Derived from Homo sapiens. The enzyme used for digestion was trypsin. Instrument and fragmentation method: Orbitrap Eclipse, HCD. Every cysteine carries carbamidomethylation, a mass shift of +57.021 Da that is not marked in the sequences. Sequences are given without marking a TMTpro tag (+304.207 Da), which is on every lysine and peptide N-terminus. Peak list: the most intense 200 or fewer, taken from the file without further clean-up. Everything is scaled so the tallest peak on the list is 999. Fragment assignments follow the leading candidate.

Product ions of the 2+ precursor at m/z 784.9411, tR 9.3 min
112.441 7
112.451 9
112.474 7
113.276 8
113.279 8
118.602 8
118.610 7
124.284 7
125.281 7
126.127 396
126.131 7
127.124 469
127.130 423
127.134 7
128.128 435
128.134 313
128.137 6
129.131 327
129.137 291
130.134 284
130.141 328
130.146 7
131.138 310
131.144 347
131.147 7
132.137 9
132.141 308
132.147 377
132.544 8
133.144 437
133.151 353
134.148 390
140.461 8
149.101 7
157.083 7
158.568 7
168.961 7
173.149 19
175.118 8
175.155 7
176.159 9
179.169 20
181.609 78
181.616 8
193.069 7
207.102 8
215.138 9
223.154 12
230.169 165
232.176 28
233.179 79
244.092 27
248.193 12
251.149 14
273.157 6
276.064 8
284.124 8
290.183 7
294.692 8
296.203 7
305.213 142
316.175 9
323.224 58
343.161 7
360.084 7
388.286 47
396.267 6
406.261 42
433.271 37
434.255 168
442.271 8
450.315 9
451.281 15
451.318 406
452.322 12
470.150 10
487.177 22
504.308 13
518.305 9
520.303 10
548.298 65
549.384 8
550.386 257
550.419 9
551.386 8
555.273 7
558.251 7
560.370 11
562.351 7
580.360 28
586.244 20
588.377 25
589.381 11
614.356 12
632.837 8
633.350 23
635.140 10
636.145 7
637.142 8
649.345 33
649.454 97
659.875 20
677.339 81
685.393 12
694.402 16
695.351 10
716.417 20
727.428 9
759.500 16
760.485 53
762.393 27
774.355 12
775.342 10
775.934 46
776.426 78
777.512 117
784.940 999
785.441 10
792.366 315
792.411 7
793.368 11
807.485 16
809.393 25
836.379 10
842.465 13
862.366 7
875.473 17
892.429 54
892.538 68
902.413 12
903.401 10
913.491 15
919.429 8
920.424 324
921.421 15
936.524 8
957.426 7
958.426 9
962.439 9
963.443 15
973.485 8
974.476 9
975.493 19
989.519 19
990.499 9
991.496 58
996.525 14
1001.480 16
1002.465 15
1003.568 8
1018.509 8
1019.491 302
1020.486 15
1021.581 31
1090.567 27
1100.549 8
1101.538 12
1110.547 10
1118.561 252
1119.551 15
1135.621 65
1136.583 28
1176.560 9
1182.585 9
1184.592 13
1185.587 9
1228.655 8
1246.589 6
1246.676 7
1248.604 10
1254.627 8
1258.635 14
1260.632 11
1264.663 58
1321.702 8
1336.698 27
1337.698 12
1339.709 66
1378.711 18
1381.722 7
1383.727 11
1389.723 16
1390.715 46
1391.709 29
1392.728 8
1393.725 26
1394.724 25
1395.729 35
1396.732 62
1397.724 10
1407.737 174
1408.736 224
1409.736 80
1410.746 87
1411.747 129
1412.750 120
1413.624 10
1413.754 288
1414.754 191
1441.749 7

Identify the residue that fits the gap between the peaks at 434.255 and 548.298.
Measured gap 114.043 versus residue mass 114.043: a match to asparagine (N).

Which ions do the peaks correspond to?
126.127 reporter ion, 126.131 reporter ion, 127.124 reporter ion, 127.130 reporter ion, 127.134 reporter ion, 128.128 reporter ion, 128.134 reporter ion, 128.137 reporter ion, 129.131 reporter ion, 129.137 reporter ion, 130.134 reporter ion, 130.141 reporter ion, 130.146 reporter ion, 131.138 reporter ion, 131.144 reporter ion, 131.147 reporter ion, 132.137 reporter ion, 132.141 reporter ion, 132.147 reporter ion, 133.144 reporter ion, 133.151 reporter ion, 134.148 reporter ion, 244.092 int(NE), 305.213 tag ion, 343.161 int(DQV), 406.261 a1, 434.255 b1, 451.318 y1, 452.322 y1 iso1, 487.177 int(NEDQ), 520.303 a2, 548.298 b2, 550.386 y2, 551.386 y2 iso1, 649.345 a3, 649.454 y3, 677.339 b3, 759.500 y4-H2O, 760.485 y4-NH3, 774.355 b4-H2O, 775.342 b4-NH3, 775.934 precursor-H2O++, 776.426 precursor-NH3++, 777.512 y4, 784.940 precursor++, 785.441 precursor++ iso1, 792.366 b4, 793.368 b4 iso1, 892.429 a5, 892.538 y5, 902.413 b5-H2O, 903.401 b5-NH3, 920.424 b5, 921.421 b5 iso1, 991.496 a6, 1001.480 b6-H2O, 1002.465 b6-NH3, 1003.568 y6-H2O, 1019.491 b6, 1020.486 b6 iso1, 1021.581 y6, 1090.567 a7, 1100.549 b7-H2O, 1101.538 b7-NH3, 1118.561 b7, 1135.621 y7

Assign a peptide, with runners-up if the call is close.
1. ENEDQVVK [high, 99%]